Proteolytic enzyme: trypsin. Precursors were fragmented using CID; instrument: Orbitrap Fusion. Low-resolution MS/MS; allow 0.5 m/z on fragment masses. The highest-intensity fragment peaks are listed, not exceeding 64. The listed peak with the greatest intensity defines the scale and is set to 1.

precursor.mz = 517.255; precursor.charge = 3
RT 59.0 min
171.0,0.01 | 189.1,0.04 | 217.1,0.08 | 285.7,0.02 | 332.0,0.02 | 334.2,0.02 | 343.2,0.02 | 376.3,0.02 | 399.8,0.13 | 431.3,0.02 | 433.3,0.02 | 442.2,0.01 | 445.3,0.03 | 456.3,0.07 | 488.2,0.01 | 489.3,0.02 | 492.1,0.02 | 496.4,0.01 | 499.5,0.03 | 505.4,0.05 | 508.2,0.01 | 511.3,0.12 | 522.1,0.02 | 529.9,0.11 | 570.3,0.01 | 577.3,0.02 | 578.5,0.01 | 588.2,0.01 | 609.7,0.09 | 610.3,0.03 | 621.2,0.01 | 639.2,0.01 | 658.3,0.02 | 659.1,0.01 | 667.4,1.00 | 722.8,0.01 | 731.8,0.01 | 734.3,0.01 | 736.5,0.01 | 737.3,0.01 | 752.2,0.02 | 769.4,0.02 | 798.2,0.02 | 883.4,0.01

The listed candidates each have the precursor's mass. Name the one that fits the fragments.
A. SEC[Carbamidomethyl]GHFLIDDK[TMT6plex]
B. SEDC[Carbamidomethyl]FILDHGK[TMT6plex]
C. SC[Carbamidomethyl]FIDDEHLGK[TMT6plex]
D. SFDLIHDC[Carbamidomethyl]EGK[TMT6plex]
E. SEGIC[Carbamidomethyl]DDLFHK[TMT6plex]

B

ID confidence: high
Fragment annotation: 433.3 y2; 343.2 y4++; 399.8 y5++; 456.3 y6++; 529.9 y7++; 609.7 y8++; 667.4 y9++; 445.3 y9+++; 217.1 b2; 332.0 b3; 752.2 b6; 511.3 parent-H2O+++